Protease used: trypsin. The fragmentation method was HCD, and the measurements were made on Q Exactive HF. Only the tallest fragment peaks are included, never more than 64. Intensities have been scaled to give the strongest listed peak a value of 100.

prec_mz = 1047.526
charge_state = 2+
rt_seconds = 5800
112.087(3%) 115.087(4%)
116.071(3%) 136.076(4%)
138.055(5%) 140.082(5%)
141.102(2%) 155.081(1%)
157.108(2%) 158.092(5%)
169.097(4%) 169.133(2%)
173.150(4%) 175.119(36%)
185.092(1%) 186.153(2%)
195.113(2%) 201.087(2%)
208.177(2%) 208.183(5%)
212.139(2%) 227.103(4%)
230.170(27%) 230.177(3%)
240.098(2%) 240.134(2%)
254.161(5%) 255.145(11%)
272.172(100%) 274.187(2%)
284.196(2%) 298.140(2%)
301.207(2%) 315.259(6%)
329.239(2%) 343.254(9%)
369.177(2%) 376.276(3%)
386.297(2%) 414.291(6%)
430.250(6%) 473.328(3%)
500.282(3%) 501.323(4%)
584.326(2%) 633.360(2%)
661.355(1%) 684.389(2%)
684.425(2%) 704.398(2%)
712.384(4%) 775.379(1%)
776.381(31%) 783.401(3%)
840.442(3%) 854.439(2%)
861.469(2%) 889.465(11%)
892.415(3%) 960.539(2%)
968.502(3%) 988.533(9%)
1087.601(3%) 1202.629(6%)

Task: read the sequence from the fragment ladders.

The precursor appears at m/z 1047.526 with charge 2+; its neutral mass is 2093.037 Da.

y ions read from the C-terminal end; the starting point is water plus a proton (19.018):
y1 175.119: +156.101 = R
y2 272.172: +97.053 = P
y(n) 892.415: +620.243 = a gap of unknown composition
Delta mass, final y ion to intact peptide (MH+): 1201.63 = a gap of unknown composition

b ladder as read from the N-terminus, with a proton (1.007) as the base:
b1 343.254: +342.247 = L/I with the terminal +229.16
b2 414.291: +71.037 = A
b3 501.323: +87.032 = S
b4 661.355: +160.032 = C(+57.02)
b5 776.381: +115.026 = D
b6 889.465: +113.084 = L/I
b7 988.533: +99.068 = V
b8 1087.601: +99.068 = V
b9 1202.629: +115.028 = D

Combined: (tmt)-LASC(cam)DLVVD{620.243}PR. These steps give only the mass of each gap. Any L could be I.

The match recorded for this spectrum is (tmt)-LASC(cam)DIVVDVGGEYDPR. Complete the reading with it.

VGGEYD weighs 620.244, for the gap of 620.243.
The peptide's calculated mass is 2093.030 Da.

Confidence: very high, 99%
Peak assignments: 112.087 -> imm(R-17), 136.076 -> imm(Y), 157.108 -> y1-18, 158.092 -> y1-17, 175.119 -> y1, 230.170 -> tag ion, 254.161 -> y2-18, 255.145 -> y2-17, 272.172 -> y2, 315.259 -> a1, 343.254 -> b1, 386.297 -> a2, 414.291 -> b2, 473.328 -> a3, 501.323 -> b3, 633.360 -> a4, 661.355 -> b4, 776.381 -> b5, 861.469 -> a6, 889.465 -> b6, 892.415 -> y8, 960.539 -> a7, 988.533 -> b7, 1087.601 -> b8, 1202.629 -> b9